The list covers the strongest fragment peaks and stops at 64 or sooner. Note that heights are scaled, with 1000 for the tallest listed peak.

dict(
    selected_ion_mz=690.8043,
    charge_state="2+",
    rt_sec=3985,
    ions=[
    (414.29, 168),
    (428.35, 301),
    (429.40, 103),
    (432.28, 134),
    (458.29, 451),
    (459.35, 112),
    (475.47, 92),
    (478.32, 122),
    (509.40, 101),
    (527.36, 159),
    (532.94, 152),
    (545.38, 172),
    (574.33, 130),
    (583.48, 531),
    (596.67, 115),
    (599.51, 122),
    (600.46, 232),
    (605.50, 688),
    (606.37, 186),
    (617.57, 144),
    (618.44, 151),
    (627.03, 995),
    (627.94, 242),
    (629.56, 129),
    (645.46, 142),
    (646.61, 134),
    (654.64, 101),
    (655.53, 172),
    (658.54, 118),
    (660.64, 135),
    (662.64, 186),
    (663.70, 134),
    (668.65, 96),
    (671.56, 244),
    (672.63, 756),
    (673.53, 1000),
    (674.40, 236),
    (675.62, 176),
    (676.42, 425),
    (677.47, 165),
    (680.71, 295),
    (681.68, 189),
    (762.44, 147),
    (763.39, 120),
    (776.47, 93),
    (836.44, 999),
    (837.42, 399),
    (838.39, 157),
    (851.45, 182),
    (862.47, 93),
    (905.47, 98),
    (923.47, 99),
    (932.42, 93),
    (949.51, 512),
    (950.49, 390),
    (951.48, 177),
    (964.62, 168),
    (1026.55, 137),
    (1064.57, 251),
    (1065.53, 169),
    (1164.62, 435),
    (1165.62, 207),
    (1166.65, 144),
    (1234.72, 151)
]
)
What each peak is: {"y3 +C(+71.04)HK": 458.29, "y4 +F": 605.50, "y5 +A": 676.42, "y6 +C(+57.02)": 836.44, "y7 +I": 949.51, "y7 2+": 475.47, "y8 +D": 1064.57, "y8 2+": 532.94, "y9 +T": 1165.62, "y9 2+": 583.48, "y10 2+ +S": 627.03, "b5": 432.28, "b6 +I": 545.38, "b8 +C(+57.02)A": 776.47, "b9 +F": 923.47, "b5-H2O": 414.29, "b6-H2O": 527.36, "b9-H2O": 905.47, "y3 13C": 459.35, "y4 13C": 606.37, "y5 13C": 677.47, "y6 13C": 837.42, "y7 13C": 950.49, "y8 13C": 1065.53, "y9 13C": 1166.65}
Proposed sequence: GASTDIC(+57.02)AFC(+71.04)HK
Confidence: moderate
Next best: none

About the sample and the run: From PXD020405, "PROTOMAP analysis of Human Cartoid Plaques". Species: Homo sapiens. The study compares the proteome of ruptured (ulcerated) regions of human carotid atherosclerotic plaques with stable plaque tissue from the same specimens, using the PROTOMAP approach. 100 µg protein extract separated on 10% SDS-PAGE; each lane cut into 22 bands, in-gel trypsin digestion; label-free LC-MS/MS on LTQ or LTQ Orbitrap Velos. Conditions of this sample: material: carotid atherosclerotic plaque tissue; clinical group: carotid atherosclerosis; method: SDS-PAGE in-gel tryptic digest, label-free LC-MS/MS; fraction: gel band 11. Peptides were produced with trypsin as the protease. The fragmentation method was CID. The fragment scans are low resolution (about ±0.5 m/z).